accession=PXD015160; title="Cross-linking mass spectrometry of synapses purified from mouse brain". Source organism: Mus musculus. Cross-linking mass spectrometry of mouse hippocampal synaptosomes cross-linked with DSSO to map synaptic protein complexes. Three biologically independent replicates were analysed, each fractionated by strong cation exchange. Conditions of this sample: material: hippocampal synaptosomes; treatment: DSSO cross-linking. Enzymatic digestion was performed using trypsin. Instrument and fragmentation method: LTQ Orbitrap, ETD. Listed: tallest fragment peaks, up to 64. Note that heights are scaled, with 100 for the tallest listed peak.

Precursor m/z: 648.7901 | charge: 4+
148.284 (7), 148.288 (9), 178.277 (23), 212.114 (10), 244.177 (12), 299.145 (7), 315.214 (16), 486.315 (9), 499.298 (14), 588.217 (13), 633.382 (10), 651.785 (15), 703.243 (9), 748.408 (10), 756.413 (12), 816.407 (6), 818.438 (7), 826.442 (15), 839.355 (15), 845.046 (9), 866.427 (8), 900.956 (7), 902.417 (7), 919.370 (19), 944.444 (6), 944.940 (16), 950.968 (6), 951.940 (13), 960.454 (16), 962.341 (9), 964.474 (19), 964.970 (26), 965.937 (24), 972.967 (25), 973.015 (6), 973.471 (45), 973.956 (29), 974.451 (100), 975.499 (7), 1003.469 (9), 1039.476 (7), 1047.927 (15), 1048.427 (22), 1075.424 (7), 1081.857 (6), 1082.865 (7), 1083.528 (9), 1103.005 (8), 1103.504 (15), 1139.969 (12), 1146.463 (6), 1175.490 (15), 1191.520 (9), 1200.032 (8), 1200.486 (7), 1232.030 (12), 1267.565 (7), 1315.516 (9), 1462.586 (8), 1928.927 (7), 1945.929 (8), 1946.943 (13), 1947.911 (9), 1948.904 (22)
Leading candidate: HGSC(cam)EDC(cam)VLARDPYC(cam)AWSPAIK (prob. 0.99)
Chemical formula: C110H166N32O35S3; Theoretical neutral mass: 2591.1355 Da; Precursor mass error: -1.6 ppm; Backbone bonds with an ion: 14 of 21; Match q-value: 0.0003; Protein: Semaphorin-4D (Sema4d, O09126); Taxon: Mus musculus; Measured neutral mass: 2591.131 Da
Identified fragments: {"1048.427": "c17^2 iso1", "919.370": "c15^2", "315.214": "z3", "1175.490": "c20^2", "651.785": "c11^2", "1047.927": "c17^2", "839.355": "c14^2", "499.298": "z5", "588.217": "c5", "1139.969": "c19^2", "1232.030": "c21^2", "244.177": "z2", "756.413": "z7", "212.114": "c2", "1191.520": "z20^2", "962.341": "c8", "1003.469": "z17^2", "703.243": "c6", "299.145": "c3", "1075.424": "c9", "1146.463": "c10", "816.407": "z14^2"}